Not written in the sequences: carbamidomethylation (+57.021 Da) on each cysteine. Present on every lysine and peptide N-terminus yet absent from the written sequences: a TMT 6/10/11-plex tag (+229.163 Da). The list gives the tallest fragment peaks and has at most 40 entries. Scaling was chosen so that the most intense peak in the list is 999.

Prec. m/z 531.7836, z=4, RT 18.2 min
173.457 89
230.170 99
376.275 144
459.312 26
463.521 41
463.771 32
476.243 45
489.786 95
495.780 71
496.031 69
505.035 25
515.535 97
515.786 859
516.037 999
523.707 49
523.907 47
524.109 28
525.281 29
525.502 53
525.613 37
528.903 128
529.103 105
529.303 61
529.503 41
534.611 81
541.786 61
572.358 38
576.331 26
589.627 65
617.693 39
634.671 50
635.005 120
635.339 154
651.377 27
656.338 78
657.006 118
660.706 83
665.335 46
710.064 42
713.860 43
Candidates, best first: unknown

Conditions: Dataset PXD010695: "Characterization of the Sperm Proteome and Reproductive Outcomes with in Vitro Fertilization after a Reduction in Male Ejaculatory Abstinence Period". The sample originates from Homo sapiens. Recorded for this sample: material: sperm from semen; clinical group: normal. enzyme=trypsin. The measurements used Orbitrap Fusion as the mass spectrometer and HCD for fragmentation.